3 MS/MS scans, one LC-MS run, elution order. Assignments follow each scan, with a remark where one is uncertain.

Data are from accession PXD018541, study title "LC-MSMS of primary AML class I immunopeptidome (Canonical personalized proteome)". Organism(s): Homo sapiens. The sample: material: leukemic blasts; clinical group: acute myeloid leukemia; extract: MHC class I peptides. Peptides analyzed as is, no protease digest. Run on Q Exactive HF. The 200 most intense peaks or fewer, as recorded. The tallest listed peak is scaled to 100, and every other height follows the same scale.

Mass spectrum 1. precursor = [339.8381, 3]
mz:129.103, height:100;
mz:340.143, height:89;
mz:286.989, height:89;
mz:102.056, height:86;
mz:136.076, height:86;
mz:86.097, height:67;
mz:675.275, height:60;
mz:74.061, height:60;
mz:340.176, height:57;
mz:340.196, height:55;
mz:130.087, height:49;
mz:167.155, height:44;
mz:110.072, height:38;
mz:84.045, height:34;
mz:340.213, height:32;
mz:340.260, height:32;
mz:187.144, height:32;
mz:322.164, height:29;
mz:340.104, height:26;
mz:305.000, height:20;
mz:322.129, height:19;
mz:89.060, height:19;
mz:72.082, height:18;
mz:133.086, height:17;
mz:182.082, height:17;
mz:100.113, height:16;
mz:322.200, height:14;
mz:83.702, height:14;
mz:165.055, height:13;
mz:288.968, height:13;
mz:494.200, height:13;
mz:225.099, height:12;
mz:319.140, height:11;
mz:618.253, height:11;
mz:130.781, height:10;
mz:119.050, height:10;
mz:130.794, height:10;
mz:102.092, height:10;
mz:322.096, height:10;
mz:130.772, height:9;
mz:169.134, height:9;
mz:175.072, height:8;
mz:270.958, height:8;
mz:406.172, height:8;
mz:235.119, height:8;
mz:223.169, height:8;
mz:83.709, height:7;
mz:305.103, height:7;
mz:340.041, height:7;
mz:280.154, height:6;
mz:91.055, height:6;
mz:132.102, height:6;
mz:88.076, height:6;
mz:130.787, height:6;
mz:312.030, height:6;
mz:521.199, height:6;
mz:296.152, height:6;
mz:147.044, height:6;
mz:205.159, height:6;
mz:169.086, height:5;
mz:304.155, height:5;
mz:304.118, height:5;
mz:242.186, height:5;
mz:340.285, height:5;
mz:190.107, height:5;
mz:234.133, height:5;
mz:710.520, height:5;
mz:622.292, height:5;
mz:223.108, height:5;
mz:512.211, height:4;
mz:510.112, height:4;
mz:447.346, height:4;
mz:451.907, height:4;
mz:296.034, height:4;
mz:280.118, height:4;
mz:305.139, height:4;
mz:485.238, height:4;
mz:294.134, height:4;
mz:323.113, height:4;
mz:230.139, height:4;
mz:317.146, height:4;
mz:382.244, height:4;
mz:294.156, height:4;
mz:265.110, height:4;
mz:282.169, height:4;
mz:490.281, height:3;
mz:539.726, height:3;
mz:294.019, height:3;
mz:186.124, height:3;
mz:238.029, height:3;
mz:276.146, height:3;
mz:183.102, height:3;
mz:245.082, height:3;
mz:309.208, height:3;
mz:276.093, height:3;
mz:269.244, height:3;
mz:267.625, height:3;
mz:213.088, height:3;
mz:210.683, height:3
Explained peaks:
m/z 74.061: a1+
m/z 86.097: L/I immonium
m/z 110.072: H immonium
m/z 136.076: Y immonium
m/z 182.082: y1+
m/z 187.144: a2+
m/z 319.140: y2+
m/z 382.244: b4-H2O+
m/z 406.172: y3+
m/z 521.199: y4+
m/z 618.253: y5+
m/z 675.275: y6+
Top candidate: TLKGPDSHY [0.99]

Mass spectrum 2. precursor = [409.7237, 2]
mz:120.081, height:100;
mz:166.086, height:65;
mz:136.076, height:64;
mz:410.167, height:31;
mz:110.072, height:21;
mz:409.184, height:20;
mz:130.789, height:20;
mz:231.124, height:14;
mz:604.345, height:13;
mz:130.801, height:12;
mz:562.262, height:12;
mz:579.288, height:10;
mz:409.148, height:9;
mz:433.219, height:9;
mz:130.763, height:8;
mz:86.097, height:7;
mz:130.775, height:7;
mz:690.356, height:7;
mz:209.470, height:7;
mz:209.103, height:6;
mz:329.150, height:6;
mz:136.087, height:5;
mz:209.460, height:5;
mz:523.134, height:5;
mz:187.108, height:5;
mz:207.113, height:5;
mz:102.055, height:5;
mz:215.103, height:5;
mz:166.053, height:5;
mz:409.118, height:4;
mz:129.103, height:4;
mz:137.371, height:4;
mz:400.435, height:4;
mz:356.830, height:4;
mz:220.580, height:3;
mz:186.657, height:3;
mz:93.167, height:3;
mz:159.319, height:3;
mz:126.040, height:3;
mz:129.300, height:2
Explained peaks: no assignments
Top candidate: unknown

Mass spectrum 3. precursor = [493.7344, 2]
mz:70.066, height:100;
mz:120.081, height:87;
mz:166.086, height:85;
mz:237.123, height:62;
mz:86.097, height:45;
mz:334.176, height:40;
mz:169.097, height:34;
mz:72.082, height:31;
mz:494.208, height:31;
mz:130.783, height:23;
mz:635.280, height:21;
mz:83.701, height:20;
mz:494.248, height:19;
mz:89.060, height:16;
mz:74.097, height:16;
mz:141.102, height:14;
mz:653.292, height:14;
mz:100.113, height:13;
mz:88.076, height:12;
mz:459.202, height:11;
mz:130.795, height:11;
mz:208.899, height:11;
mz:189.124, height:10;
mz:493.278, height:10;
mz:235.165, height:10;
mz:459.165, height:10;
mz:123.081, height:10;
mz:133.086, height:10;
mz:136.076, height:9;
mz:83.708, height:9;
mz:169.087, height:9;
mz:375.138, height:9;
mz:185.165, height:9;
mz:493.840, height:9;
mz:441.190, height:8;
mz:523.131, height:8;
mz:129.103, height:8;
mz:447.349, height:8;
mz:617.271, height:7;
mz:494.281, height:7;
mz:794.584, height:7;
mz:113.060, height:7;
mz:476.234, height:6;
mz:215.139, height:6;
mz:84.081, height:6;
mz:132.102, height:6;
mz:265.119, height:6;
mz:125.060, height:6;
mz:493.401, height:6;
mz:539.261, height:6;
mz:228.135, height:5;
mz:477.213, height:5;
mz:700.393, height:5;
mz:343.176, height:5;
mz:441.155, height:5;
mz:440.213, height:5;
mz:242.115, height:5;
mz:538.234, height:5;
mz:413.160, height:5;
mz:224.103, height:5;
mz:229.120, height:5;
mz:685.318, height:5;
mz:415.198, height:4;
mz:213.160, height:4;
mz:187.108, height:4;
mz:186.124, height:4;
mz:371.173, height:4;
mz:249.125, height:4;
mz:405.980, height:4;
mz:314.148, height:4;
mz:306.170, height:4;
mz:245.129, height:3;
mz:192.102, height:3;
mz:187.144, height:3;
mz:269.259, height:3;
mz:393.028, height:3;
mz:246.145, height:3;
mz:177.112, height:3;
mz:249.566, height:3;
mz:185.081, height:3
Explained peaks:
m/z 70.066: P immonium
m/z 120.081: F immonium
m/z 136.076: Y immonium
m/z 141.102: int(PA-CO)
m/z 166.086: y1+
m/z 169.097: int(PA)
m/z 224.103: int(GPS-H2O)
m/z 237.123: y2+
m/z 242.115: int(GPS)
m/z 245.129: int(FP)
m/z 265.119: b2+
m/z 334.176: y3+
m/z 635.280: b6-H2O+
m/z 653.292: b6+
Top candidate: TYGPSFPAF [0.65]